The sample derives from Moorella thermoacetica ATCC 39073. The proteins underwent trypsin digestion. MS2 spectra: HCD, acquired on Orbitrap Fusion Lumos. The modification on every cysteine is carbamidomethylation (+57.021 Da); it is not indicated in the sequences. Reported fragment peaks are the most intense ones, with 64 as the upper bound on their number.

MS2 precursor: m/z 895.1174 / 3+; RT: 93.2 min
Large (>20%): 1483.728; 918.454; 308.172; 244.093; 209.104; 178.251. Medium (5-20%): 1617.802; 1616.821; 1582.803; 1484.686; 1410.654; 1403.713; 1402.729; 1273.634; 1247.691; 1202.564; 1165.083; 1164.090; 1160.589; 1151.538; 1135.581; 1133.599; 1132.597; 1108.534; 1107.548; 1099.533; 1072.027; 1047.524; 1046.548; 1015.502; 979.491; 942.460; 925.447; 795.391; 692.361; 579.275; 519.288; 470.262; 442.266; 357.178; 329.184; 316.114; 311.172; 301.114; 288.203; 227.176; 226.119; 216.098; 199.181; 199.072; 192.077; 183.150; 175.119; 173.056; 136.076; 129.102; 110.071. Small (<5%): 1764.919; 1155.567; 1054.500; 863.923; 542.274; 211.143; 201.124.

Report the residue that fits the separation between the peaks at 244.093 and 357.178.
The observed gap, 113.085, agrees with the residue mass of leucine or isoleucine (L/I), 113.084.

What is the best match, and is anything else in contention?
DGAILANAGHFDVEINKPELMAMAR
Assignment confidence: very strong

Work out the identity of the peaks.
| m/z | ion |
|---|---|
| 175.119 | y1 |
| 579.275 | y5 |
| 692.361 | y6 |
| 918.454 | y8 |
| 1046.548 | y9 |
| 1160.589 | y10 |
| 1402.729 | y12 |
| 1616.821 | y14 |
| 979.491 | y17++ |
| 1072.027 | y19++ |
| 1107.548 | y20++ |
| 1164.090 | y21++ |
| 173.056 | b2 |
| 244.093 | b3 |
| 357.178 | b4 |
| 470.262 | b5 |
| 1410.654 | b14 |
| 942.460 | y16-NH3++ |
| 1155.567 | y21-NH3++ |
| 216.098 | a3 |
| 329.184 | a4 |
| 442.266 | a5 |
| 110.071 | imm. H |

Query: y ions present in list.
y1, y5, y6, y8, y9, y10, y12, y14, y17, y19, y20 and y21.